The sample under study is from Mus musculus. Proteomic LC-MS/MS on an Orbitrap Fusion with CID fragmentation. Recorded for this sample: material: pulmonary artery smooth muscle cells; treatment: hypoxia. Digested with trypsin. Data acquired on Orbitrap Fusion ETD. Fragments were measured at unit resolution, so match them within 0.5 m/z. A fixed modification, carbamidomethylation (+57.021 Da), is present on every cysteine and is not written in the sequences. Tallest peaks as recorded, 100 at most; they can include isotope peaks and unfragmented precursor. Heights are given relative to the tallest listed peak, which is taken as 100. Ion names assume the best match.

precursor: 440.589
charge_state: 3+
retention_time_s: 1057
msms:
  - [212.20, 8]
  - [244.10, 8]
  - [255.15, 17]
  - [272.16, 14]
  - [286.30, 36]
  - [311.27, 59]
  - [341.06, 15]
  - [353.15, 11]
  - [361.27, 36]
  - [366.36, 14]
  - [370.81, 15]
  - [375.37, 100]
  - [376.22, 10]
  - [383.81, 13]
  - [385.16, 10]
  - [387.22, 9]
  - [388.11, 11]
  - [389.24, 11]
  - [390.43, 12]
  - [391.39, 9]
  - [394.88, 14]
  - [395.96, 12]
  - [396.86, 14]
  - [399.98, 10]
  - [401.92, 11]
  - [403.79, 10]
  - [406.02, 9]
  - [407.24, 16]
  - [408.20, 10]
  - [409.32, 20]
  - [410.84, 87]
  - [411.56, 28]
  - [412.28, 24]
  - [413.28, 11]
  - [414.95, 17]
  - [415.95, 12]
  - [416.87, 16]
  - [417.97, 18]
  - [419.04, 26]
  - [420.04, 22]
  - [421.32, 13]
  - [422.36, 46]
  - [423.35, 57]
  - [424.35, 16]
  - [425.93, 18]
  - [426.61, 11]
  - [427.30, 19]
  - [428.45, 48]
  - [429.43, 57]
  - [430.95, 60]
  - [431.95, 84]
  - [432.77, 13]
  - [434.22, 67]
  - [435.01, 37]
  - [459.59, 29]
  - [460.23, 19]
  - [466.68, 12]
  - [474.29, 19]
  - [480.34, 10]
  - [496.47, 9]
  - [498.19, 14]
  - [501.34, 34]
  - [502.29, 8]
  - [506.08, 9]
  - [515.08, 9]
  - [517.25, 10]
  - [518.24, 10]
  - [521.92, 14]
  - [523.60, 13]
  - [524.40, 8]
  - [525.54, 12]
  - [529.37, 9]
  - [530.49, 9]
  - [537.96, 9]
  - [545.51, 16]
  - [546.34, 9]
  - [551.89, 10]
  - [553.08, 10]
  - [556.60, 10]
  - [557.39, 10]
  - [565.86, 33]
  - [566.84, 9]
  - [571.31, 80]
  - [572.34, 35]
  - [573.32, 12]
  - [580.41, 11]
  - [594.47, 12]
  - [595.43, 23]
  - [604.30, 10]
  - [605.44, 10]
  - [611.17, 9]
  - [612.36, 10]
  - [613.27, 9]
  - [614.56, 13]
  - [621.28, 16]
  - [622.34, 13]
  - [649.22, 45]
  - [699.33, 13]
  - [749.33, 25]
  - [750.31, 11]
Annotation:
361.27: y3
474.29: y4
571.31: y5
286.30: y5^2
699.33: y6
407.24: b3
621.28: b5
311.27: b5^2
749.33: b6
375.37: b6^2
480.34: b8^2
572.34: y5+i
750.31: b6+i
First choice: LRHVDQPLSVR
Match confidence: 0.99
Modifications: none
Chemical formula: C57H98N20O16
Theoretical neutral mass: 1318.7470 Da
Share of listed intensity explained: 22%
Bond coverage: 5 of 10
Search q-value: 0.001
Protein's organism: Mus musculus
Observed mass: 1318.745 Da
Residues the ladder does not order: L1-H3, V4-D5, S9-R11